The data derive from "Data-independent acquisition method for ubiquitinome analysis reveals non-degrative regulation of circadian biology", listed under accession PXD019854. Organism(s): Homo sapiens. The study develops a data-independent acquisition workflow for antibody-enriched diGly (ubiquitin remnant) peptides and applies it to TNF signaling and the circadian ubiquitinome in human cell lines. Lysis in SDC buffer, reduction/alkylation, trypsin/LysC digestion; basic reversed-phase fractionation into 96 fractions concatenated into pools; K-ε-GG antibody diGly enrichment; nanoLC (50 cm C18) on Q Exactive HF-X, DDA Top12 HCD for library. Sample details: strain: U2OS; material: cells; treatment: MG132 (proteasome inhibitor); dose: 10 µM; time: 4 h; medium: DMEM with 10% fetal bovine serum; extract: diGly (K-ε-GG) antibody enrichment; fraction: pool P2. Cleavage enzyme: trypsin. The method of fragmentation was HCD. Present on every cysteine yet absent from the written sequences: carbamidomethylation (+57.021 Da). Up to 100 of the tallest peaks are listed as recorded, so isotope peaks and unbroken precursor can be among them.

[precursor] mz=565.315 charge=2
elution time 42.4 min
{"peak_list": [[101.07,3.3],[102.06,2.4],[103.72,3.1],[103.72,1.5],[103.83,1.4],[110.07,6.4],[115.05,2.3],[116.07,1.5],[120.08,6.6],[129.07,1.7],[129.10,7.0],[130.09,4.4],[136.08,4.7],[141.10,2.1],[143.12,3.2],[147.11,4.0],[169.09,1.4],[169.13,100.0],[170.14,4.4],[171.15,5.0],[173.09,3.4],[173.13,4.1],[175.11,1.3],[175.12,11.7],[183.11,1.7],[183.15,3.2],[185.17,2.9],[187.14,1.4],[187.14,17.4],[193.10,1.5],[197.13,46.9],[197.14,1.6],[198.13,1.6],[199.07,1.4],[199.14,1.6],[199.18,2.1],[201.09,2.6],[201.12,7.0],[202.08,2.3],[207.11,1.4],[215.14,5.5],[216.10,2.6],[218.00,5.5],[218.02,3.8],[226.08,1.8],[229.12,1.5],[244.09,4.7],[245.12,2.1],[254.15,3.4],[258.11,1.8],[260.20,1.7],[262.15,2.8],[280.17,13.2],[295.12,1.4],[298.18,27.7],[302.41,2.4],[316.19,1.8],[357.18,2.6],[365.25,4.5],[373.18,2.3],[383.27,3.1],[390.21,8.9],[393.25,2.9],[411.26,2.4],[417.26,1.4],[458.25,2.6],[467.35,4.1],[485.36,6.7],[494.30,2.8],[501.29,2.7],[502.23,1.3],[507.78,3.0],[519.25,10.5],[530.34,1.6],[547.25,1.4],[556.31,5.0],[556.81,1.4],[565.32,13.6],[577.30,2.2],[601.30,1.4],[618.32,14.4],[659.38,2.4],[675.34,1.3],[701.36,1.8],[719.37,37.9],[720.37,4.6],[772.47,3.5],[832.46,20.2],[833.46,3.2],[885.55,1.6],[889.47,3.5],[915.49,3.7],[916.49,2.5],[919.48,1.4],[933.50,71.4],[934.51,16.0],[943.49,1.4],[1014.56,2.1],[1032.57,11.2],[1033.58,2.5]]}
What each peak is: {"175.12": "y1", "262.15": "y2", "390.21": "y3", "519.25": "y4", "618.32": "y5", "719.37": "y6", "832.46": "y7", "933.50": "y8", "1032.57": "y9", "197.13": "b2", "298.18": "b3", "411.26": "b4", "245.12": "y2-NH3", "373.18": "y3-NH3", "502.23": "y4-NH3", "601.30": "y5-NH3", "701.36": "y6-H2O", "915.49": "y8-H2O", "458.25": "y8-H2O++", "1014.56": "y9-H2O", "507.78": "y9-H2O++", "280.17": "b3-H2O", "393.25": "b4-H2O", "494.30": "b5-H2O", "169.13": "a2", "383.27": "a4", "556.31": "parent-H2O++", "565.32": "parent++", "173.13": "int(VT-CO)", "183.11": "int(VT-H2O)", "187.14": "int(TL-CO)", "201.12": "int(VT)", "215.14": "int(TL)", "216.10": "int(QS)", "229.12": "int(VE)", "258.11": "int(EQ)", "316.19": "int(TLT)", "357.18": "int(VEQ)", "101.07": "imm(Q)", "102.06": "imm(E)", "170.14": "a2 isotope", "198.13": "b2 isotope", "556.81": "parent-H2O++ isotope", "720.37": "y6 isotope", "833.46": "y7 isotope", "934.51": "y8 isotope", "1033.58": "y9 isotope"}
Assignment: PVTLTVEQSR, probability 99%
Modifications: none
Elemental formula: C48H84N14O17
Explained intensity: 77%
Protein: Transmembrane 9 superfamily member 4 (TM9SF4, Q92544)
Location: 110-119
Precursor neutral mass: 1128.615 Da
Order not fixed by the main ion series: none